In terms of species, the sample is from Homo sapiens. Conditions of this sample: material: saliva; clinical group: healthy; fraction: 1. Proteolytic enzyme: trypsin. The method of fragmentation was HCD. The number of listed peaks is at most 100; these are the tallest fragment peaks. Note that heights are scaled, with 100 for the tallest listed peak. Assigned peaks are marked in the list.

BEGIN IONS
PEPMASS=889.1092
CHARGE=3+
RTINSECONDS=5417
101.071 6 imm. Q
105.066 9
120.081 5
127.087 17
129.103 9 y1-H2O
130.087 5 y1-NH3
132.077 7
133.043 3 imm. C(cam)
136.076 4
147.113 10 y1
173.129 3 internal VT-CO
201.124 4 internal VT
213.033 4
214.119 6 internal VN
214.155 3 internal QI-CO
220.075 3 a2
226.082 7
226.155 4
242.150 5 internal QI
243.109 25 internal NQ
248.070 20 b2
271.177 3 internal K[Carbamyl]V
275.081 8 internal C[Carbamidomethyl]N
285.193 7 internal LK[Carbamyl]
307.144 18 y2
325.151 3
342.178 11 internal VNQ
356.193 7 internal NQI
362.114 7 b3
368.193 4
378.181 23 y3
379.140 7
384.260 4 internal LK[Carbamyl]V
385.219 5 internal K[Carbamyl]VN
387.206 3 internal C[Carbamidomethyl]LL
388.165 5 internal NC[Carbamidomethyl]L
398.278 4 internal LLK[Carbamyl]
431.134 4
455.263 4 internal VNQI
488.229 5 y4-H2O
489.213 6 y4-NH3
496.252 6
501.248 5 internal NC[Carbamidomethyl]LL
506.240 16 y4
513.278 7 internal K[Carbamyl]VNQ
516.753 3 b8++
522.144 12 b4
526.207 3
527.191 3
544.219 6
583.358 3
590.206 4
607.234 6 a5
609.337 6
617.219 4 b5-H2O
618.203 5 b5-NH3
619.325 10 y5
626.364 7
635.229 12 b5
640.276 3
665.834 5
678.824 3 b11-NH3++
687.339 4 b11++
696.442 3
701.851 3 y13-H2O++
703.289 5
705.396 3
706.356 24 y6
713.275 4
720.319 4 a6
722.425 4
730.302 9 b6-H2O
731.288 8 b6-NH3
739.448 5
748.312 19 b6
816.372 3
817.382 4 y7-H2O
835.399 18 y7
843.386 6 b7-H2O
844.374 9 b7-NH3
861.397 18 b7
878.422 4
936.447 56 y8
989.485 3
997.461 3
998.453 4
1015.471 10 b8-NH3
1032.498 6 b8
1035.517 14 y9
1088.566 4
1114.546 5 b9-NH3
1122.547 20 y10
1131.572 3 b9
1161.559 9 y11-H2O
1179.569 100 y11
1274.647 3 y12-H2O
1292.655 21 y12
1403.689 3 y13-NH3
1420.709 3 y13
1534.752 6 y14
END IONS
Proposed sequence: SC[Carbamidomethyl]NC[Carbamidomethyl]LLLK[Carbamyl]VNQIGSVTESLQAC[Carbamidomethyl]K
Reliability: firm
Competing matches: n/a
Elemental formula: C109H189N33O38S3 | Intensity explained: 81% | Protein: Alpha-enolase (ENO1, P06733) | Taxon: Homo sapiens | Observed mass: 2664.306 Da